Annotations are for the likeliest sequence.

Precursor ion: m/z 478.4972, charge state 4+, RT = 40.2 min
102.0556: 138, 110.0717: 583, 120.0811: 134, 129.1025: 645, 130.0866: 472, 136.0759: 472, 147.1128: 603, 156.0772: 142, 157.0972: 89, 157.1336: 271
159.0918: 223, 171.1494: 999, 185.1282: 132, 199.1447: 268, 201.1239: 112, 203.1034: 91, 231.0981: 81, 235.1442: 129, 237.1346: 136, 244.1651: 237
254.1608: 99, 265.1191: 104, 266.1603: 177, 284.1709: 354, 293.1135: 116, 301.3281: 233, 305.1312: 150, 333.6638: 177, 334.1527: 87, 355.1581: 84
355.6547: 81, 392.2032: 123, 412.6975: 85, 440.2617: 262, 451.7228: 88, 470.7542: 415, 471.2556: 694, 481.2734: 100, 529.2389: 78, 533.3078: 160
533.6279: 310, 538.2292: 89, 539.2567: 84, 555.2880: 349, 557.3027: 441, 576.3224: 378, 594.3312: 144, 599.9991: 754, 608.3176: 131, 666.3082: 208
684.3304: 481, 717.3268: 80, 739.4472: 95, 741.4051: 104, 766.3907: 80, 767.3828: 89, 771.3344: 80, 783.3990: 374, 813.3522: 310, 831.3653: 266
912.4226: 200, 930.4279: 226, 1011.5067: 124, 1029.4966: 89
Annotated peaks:
y1 +K: 147.1128
y2 +H: 284.1709
y4 +GV: 440.2617
y5 +N[+0.9840]: 555.2880
y6 +E: 684.3304
y7 +V: 783.3990
y7 2+: 392.2032
b2 +VV: 199.1447
b10: 1029.4966
y1-H2O: 129.1025
y1-NH3: 130.0866
y2-H2O: 266.1603
y6-H2O 2+: 333.6638
y6-NH3 2+: 334.1527
a2: 171.1494
int GV: 157.0972
int TV: 201.1239
int VH: 237.1346
int YE-CO: 265.1191
int YE: 293.1135
int YEVH: 529.2389
imm(E): 102.0556
imm(H): 110.0717
imm(Y): 136.0759
Ranked matches:
#1 VVYEVHSGGTVVEN[+0.9840]GVHK (high, 90%)
Modified residues: deamidation on N14; Explained intensity: 48%; Bonds covered: 8 of 17; Protein: Isoform 7 of PALM2-AKAP2 fusion protein (Pakap, O54931-7); Protein's organism: Mus musculus; Precursor neutral mass: 1909.960 Da; Residues whose order the peaks leave open: Y3-T10, G15-V16

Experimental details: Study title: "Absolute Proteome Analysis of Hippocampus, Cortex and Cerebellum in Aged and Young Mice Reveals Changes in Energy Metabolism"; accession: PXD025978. Sample: Mus musculus. The sample was digested using trypsin. MS instrument: Q Exactive HF | fragmentation: HCD.